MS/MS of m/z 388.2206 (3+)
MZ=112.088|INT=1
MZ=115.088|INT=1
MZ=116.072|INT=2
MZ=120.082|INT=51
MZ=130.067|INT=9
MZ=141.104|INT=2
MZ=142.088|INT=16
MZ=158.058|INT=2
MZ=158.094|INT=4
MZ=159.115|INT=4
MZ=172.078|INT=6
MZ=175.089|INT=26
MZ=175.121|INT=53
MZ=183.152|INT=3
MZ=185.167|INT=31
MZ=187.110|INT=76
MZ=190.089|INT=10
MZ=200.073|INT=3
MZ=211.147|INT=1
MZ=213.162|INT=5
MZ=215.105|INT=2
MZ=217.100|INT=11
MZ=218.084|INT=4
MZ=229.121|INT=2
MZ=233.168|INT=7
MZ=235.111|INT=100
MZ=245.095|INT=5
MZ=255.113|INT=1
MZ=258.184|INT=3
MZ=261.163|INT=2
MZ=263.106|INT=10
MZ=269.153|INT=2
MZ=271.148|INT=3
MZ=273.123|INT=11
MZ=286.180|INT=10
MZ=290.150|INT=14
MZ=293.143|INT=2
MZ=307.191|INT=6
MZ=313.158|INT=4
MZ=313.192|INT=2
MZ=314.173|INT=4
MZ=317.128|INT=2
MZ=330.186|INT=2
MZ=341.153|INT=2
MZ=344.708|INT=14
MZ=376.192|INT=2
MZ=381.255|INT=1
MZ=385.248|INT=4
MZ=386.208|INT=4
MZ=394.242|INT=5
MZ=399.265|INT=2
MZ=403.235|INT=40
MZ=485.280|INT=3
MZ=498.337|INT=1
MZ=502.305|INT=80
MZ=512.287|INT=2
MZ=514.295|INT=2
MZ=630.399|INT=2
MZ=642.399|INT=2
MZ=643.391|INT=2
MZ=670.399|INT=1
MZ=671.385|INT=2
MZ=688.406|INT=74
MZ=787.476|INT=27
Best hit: DFIVK(+58.01)VIDR (confidence 75%)
Marked peaks:
MZ=112.088|INT=1 "imm(R-NH3)"
MZ=115.088|INT=1 "?"
MZ=116.072|INT=2 "?"
MZ=120.082|INT=51 "imm(F)"
MZ=130.067|INT=9 "?"
MZ=141.104|INT=2 "?"
MZ=142.088|INT=16 "?"
MZ=158.058|INT=2 "?"
MZ=158.094|INT=4 "y1-NH3"
MZ=159.115|INT=4 "?"
MZ=172.078|INT=6 "?"
MZ=175.089|INT=26 "?"
MZ=175.121|INT=53 "y1"
MZ=183.152|INT=3 "?"
MZ=185.167|INT=31 "internal-IV-CO"
MZ=187.110|INT=76 "?"
MZ=190.089|INT=10 "?"
MZ=200.073|INT=3 "?"
MZ=211.147|INT=1 "?"
MZ=213.162|INT=5 "internal-IV"
MZ=215.105|INT=2 "?"
MZ=217.100|INT=11 "?"
MZ=218.084|INT=4 "?"
MZ=229.121|INT=2 "internal-ID"
MZ=233.168|INT=7 "internal-FI-CO"
MZ=235.111|INT=100 "a2"
MZ=245.095|INT=5 "b2-H2O"
MZ=255.113|INT=1 "?"
MZ=258.184|INT=3 "internal-VK(+58.01)-CO"
MZ=261.163|INT=2 "internal-FI"
MZ=263.106|INT=10 "b2"
MZ=269.153|INT=2 "?"
MZ=271.148|INT=3 "?"
MZ=273.123|INT=11 "y2-NH3"
MZ=286.180|INT=10 "internal-VK(+58.01)"
MZ=290.150|INT=14 "y2"
MZ=293.143|INT=2 "?"
MZ=307.191|INT=6 "?"
MZ=313.158|INT=4 "?"
MZ=313.192|INT=2 "?"
MZ=314.173|INT=4 "?"
MZ=317.128|INT=2 "?"
MZ=330.186|INT=2 "?"
MZ=341.153|INT=2 "?"
MZ=344.708|INT=14 "y5 2+"
MZ=376.192|INT=2 "b3"
MZ=381.255|INT=1 "?"
MZ=385.248|INT=4 "internal-VK(+58.01)V"
MZ=386.208|INT=4 "y3-NH3"
MZ=394.242|INT=5 "y6 2+"
MZ=399.265|INT=2 "internal-IVK(+58.01)"
MZ=403.235|INT=40 "y3"
MZ=485.280|INT=3 "y4-NH3"
MZ=498.337|INT=1 "internal-IVK(+58.01)V"
MZ=502.305|INT=80 "y4"
MZ=512.287|INT=2 "?"
MZ=514.295|INT=2 "internal-K(+58.01)VID"
MZ=630.399|INT=2 "?"
MZ=642.399|INT=2 "?"
MZ=643.391|INT=2 "?"
MZ=670.399|INT=1 "y5-H2O"
MZ=671.385|INT=2 "y5-NH3"
MZ=688.406|INT=74 "y5"
MZ=787.476|INT=27 "y6"

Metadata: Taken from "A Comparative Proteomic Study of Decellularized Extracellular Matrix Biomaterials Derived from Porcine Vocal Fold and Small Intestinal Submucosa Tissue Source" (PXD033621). The sample analysed here came from Sus scrofa. Sample conditions: material: small intestinal submucosa; treatment: decellularized (commercial). Proteolytic enzyme: trypsin. Instrument | Orbitrap Fusion.